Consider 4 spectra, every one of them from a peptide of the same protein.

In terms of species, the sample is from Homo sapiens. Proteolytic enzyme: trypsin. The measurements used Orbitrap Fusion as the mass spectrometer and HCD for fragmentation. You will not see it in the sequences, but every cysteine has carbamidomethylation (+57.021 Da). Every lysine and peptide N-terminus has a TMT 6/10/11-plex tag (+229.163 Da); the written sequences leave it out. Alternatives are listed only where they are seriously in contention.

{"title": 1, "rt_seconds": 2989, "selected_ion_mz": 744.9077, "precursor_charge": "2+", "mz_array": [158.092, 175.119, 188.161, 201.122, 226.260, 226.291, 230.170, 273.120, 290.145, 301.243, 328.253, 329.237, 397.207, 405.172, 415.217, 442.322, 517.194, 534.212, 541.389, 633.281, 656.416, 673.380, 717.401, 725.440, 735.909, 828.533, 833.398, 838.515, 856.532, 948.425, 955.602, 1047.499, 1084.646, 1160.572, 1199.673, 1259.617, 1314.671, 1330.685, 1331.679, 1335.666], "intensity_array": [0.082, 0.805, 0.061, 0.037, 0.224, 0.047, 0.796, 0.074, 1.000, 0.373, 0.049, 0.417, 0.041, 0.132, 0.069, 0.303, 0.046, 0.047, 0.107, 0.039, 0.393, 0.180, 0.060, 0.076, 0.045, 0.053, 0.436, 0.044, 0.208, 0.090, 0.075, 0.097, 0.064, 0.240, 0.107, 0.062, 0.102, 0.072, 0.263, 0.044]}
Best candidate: VLVDSLVEDDR, very strong, 99%
Peak identities: 175.119 (y1+); 290.145 (y2+); 405.172 (y3+); 534.212 (y4+); 633.281 (y5+); 833.398 (y7+); 948.425 (y8+); 1047.499 (y9+); 1160.572 (y10+); 329.237 (b1+); 442.322 (b2+); 541.389 (b3+); 656.416 (b4+); 856.532 (b6+); 955.602 (b7+); 1084.646 (b8+); 1199.673 (b9+); 158.092 (y1-NH3+); 273.120 (y2-NH3+); 725.440 (b5-H2O+); 838.515 (b6-H2O+); 301.243 (a1+); 828.533 (a6+); 735.909 (precursor-H2O++); 201.122 (int(SL)); 415.217 (int(LVDS)); 230.170 (cleaved tag)

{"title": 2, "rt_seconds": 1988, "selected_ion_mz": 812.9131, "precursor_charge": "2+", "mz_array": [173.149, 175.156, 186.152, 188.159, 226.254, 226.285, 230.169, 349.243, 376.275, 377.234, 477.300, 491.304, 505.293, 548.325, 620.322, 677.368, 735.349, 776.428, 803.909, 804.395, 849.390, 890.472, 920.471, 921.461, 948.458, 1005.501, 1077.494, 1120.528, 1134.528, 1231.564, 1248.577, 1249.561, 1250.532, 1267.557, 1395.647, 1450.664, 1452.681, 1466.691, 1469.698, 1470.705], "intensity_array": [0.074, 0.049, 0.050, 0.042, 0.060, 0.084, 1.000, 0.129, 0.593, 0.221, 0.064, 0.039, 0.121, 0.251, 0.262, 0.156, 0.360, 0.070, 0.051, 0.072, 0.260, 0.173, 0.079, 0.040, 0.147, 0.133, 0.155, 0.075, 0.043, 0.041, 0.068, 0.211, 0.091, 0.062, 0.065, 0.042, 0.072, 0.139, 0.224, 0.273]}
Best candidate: FQDDNVEGDK, very strong, 99%
Peak identities: 376.275 (y1+); 491.304 (y2+); 548.325 (y3+); 677.368 (y4+); 776.428 (y5+); 890.472 (y6+); 1005.501 (y7+); 1120.528 (y8+); 1248.577 (y9+); 377.234 (b1+); 505.293 (b2+); 620.322 (b3+); 735.349 (b4+); 849.390 (b5+); 948.458 (b6+); 1077.494 (b7+); 1134.528 (b8+); 1249.561 (b9+); 1231.564 (b9-H2O+); 349.243 (a1+); 477.300 (a2+); 803.909 (precursor-H2O++); 804.395 (precursor-NH3++); 230.169 (cleaved tag)

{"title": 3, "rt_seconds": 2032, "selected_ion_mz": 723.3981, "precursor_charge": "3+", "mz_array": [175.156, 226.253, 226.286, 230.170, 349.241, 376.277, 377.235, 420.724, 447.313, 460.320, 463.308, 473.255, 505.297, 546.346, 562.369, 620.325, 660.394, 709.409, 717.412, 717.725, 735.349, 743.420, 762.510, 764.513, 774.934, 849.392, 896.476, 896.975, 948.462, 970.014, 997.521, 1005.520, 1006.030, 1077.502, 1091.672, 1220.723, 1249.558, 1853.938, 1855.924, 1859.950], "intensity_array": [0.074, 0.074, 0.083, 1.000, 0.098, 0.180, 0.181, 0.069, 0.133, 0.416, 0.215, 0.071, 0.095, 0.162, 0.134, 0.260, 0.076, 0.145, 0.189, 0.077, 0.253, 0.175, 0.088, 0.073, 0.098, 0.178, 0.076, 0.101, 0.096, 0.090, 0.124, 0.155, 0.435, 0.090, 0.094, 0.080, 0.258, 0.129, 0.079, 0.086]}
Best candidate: FQDDNVEGDKVSK, very strong, 99%
Peak identities: 376.277 (y1+); 463.308 (y2+); 562.369 (y3+); 460.320 (y4++); 1091.672 (y6+); 546.346 (y6++); 1220.723 (y7+); 660.394 (y8++); 717.412 (y9++); 774.934 (y10++); 896.476 (y12++); 377.235 (b1+); 505.297 (b2+); 620.325 (b3+); 735.349 (b4+); 849.392 (b5+); 948.462 (b6+); 1077.502 (b7+); 1249.558 (b9+); 349.241 (a1+); 717.725 (precursor-NH3+++); 230.170 (cleaved tag); 896.975 (y12++ isotope)

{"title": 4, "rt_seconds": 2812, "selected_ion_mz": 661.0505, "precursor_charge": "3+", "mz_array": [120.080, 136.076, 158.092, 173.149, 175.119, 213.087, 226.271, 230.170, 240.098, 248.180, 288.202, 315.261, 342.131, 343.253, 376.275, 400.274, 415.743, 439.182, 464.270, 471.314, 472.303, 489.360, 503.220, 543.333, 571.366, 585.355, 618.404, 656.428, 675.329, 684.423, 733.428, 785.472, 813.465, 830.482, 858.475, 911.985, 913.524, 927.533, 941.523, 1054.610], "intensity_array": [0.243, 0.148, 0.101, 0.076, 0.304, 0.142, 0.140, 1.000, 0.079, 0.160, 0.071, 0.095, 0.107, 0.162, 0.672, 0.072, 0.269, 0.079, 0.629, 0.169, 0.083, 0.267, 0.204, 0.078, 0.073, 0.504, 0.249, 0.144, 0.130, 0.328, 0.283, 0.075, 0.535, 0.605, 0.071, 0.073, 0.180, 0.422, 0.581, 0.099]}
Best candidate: LQNVEQLPPDEIK, very strong, 99%
Peak identities: 376.275 (y1+); 489.360 (y2+); 618.404 (y3+); 733.428 (y4+); 830.482 (y5+); 415.743 (y5++); 927.533 (y6+); 464.270 (y6++); 343.253 (b1+); 471.314 (b2+); 585.355 (b3+); 684.423 (b4+); 813.465 (b5+); 941.523 (b6+); 1054.610 (b7+); 315.261 (a1+); 656.428 (a4+); 785.472 (a5+); 913.524 (a6+); 213.087 (int(PD)); 342.131 (int(PDE)); 439.182 (int(PPDE)); 230.170 (cleaved tag)

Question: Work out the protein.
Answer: Nuclear pore complex protein Nup205 (NUP205, Q92621).